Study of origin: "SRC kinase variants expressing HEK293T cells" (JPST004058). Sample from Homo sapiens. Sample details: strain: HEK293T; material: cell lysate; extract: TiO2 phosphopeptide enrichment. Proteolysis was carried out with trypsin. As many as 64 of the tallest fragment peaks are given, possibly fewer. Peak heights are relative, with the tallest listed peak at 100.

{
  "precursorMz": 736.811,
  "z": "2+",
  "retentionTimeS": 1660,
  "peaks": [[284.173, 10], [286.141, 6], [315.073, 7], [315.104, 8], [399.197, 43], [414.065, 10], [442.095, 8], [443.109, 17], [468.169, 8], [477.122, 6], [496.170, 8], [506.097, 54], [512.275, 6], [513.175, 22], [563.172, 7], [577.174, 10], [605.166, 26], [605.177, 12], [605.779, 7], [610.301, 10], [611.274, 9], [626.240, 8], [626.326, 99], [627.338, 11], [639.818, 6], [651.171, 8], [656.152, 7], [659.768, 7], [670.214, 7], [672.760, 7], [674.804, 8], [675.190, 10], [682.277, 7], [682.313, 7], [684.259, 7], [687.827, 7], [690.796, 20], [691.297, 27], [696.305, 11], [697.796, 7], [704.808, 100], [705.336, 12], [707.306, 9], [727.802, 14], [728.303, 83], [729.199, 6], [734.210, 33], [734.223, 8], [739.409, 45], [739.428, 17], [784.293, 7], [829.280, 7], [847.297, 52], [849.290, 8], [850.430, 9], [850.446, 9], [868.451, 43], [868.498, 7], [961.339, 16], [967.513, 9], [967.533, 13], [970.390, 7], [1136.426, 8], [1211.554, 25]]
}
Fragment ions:
284.173 y2
399.197 y3
506.097 b3
512.275 y4
577.174 a4
605.166 b4
605.779 y9++
626.326 y5
670.214 b5-CH4SO
687.827 parent-H3PO4++
704.808 parent-CH4SO++
727.802 parent-H2O++
728.303 parent-NH3++
734.210 b5
739.409 y6
829.280 b6-H2O
847.297 b6
850.446 y7-H2O
868.451 y7
961.339 b7
967.513 y8
Top hit: M[Oxidation]DY[Phospho]VEINIDHK
Probability correct: 99%
Modifications: oxidation on M1 and phosphorylation on Y3
Formula: C60H94N15O24PS
Matched intensity: 61%
Bond coverage: 8 of 10
Protein: Vigilin (HDLBP, Q00341)
Taxon: Homo sapiens